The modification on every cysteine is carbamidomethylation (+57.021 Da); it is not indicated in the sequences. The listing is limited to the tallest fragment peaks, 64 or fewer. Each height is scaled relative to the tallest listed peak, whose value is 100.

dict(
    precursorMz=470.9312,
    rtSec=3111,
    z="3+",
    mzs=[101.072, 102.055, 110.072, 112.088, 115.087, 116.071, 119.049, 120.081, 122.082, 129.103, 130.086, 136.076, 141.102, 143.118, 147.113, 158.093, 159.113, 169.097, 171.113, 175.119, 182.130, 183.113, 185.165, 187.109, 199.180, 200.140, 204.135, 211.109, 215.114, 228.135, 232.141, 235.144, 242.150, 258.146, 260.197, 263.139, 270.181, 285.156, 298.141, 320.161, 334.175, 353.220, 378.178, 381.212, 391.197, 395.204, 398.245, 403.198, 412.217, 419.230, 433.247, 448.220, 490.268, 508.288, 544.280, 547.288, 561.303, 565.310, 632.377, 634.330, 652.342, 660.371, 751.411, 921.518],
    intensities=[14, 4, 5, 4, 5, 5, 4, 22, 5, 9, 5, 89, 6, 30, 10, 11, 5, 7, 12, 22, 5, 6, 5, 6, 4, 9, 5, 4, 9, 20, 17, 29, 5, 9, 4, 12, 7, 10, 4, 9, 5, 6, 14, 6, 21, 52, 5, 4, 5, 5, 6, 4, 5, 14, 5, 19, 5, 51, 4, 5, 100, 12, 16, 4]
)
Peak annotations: imm Q at 101.072 | imm R-NH3 at 112.088 | imm Y at 136.076 | GI-CO internal at 143.118 | y1-NH3 at 158.093 | VS-CO internal at 159.113 | VS-H2O internal at 169.097 | GI internal at 171.113 | y1 at 175.119 | VS internal at 187.109 | VQ-CO internal at 200.140 | y2-NH3 at 215.114 | VQ internal at 228.135 | y2 at 232.141 | a2 at 235.144 | SGL internal at 258.146 | b2 at 263.139 | VGI internal at 270.181 | QVG internal at 285.156 | GLY internal at 334.175 | y3-NH3 at 378.178 | b3 at 391.197 | y3 at 395.204 | b4 at 490.268 | y4 at 508.288 | b5 at 547.288 | y5 at 565.310 | a6 at 632.377 | y6-H2O at 634.330 | y6 at 652.342 | b6 at 660.371 | y7 at 751.411 | y9 at 921.518
First choice: YVQVGIVSGLYGR
Chance of being right: 0.99
Mods: none
Formula: C65H103N17O18
Theoretical neutral mass: 1409.7667 Da
Intensity explained: 78%
Bond coverage: 11 of 12
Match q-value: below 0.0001
Order not fixed by the main ion series: Y1-V2

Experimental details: Protein cleavage by trypsin. Frag. method: HCD.